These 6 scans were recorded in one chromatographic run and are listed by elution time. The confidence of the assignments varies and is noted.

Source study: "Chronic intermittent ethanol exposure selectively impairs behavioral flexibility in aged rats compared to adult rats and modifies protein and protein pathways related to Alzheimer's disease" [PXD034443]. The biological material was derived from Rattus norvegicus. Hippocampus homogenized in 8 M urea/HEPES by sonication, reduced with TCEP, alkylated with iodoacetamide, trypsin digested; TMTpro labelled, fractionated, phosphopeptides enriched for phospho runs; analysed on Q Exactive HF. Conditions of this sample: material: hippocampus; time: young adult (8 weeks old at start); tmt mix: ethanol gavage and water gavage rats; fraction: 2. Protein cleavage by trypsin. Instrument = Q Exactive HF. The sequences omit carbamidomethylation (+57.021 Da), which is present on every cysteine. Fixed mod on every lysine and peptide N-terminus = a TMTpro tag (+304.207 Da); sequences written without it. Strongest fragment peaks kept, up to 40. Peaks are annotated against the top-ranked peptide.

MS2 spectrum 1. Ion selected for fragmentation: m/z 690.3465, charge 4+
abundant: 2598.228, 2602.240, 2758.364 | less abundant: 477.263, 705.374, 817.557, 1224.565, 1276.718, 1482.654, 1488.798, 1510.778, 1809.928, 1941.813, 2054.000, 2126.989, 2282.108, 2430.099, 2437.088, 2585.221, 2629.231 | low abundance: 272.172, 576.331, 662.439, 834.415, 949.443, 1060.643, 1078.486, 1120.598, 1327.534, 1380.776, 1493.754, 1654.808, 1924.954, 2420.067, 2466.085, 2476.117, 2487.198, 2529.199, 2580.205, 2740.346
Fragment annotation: 272.172 = y2, 817.557 = y4, 1060.643 = y6, 1276.718 = y8, 1488.798 = y10, 1809.928 = y13, 1924.954 = y14, 2054.000 = y15, 2282.108 = y17, 477.263 = b2, 576.331 = b3, 705.374 = b4, 834.415 = b5, 949.443 = b6, 1482.654 = b11, 1941.813 = b15, 2487.198 = b17, 2758.364 = precursor
First choice: GDVEEDEAVPDSEQDIKPR with a sodium ion in place of a proton (+21.982 Da); the site is not settled
Confidence: good, 90%

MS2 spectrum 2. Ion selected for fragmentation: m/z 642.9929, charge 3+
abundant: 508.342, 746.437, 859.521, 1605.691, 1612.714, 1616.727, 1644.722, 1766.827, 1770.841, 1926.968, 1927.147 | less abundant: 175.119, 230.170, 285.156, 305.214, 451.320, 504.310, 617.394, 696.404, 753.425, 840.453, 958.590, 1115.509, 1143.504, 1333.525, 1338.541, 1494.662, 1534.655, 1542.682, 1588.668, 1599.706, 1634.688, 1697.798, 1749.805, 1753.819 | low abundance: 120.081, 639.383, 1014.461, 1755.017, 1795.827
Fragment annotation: 451.320 = y1, 1014.461 = b6, 1143.504 = b7, 1115.509 = a7, 1926.968 = precursor, 120.081 = imm(F), 305.214 = cleaved tag
First choice: NMQNAEEWFK with a sodium ion in place of a proton (+21.982 Da) (unlocalised)
Confidence: speculative, 35%
Could also be: something unlisted - fair, 65%

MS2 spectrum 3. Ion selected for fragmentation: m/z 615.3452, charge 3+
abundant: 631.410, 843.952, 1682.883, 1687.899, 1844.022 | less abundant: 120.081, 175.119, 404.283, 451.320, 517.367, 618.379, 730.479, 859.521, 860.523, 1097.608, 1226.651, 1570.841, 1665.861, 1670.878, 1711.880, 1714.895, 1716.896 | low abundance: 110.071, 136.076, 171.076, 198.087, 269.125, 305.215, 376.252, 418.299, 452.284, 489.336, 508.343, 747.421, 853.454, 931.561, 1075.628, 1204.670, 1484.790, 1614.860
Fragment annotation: 175.119 = y1, 1075.628 = y10, 1226.651 = y11, 376.252 = b1, 489.336 = b2, 618.379 = b3, 1570.841 = b12, 1844.022 = precursor, 136.076 = imm(Y), 305.215 = cleaved tag
First choice: AIEEQVAVIYAGVR with a sodium ion in place of a proton (+21.982 Da) (unlocalised)
Confidence: tentative, 40%
Could also be: something unlisted - tentative, 60%

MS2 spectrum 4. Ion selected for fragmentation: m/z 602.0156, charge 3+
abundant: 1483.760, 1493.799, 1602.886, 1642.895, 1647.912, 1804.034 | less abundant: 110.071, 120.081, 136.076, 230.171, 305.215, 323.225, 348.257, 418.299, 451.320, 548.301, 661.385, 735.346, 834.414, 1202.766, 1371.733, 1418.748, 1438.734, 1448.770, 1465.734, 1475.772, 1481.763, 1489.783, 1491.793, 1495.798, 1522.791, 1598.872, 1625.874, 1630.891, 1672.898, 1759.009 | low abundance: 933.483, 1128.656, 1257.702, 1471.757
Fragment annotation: 451.320 = y1, 1128.656 = y7, 1257.702 = y8, 418.299 = b1, 1804.034 = precursor, 305.215 = cleaved tag
First choice: LEETLEQLAK and a sodium ion in place of a proton (+21.982 Da), position not fixed by the fragments
Confidence: tentative, 40%
Could also be: something unlisted - tentative, 60%

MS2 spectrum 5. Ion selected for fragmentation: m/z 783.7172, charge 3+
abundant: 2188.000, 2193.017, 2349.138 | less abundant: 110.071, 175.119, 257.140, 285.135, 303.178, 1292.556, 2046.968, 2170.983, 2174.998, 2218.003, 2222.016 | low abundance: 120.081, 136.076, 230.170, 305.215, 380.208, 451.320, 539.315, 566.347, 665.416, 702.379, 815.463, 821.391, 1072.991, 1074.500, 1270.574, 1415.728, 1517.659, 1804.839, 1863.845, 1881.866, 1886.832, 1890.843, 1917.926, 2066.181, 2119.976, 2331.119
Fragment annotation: 175.119 = y1, 303.178 = y2, 1270.574 = y10, 1881.866 = y15, 539.315 = b2, 702.379 = b3, 815.463 = b4, 1804.839 = b12, 1917.926 = b13, 2046.968 = b14, 1517.659 = y12-17, 1863.845 = y15-18, 2349.138 = precursor, 136.076 = imm(Y), 305.215 = cleaved tag
First choice: YAYLLESTMNEYIEQR plus a sodium ion in place of a proton (+21.982 Da), site not determined
Confidence: good, 90%

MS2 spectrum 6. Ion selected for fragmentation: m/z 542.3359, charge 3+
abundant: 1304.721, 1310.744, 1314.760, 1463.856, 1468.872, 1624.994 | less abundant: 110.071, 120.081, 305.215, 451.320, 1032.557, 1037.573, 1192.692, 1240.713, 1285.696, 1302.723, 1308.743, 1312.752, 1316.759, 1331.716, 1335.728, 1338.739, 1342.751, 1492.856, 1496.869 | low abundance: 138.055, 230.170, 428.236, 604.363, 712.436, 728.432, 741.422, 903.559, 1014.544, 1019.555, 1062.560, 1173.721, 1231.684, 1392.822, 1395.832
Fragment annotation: no ion series assigned
First choice: unknown